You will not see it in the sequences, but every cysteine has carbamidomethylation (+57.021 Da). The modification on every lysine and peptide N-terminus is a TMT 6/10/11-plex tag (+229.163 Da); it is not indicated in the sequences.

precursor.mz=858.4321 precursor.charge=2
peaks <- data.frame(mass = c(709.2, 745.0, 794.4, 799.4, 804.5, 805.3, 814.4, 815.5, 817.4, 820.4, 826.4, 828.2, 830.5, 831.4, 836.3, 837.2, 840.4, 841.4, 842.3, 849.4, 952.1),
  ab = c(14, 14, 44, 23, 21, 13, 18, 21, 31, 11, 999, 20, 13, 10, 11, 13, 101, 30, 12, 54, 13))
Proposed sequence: AGAGSATLSM[Dioxidation]AYAGAR (35%)
Measured neutral mass: 1714.850 Da
Interpreted peaks: 840.4 y8-H2O or b8-H2O, 849.4 precursor-H2O²⁺

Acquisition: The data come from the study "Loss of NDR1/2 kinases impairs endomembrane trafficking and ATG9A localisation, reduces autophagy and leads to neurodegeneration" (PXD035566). Origin (species): Mus musculus. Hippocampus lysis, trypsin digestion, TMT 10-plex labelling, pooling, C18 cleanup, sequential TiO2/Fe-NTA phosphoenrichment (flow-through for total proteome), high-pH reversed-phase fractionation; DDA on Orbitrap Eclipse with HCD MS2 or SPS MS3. Recorded for this sample: strain: C57BL/6J background; material: hippocampus; time: postnatal day 20; extract: total proteome (phospho-enrichment flow-through), high-pH reversed-phase fraction; tmt mix: 5 control and 5 Ndr1/2 double knockout hippocampi; fraction: high-pH fraction 4. The protease used was trypsin. The instrument in this experiment was Orbitrap Eclipse; ions were fragmented by CID. MS2 resolution: low (0.5 m/z tolerance).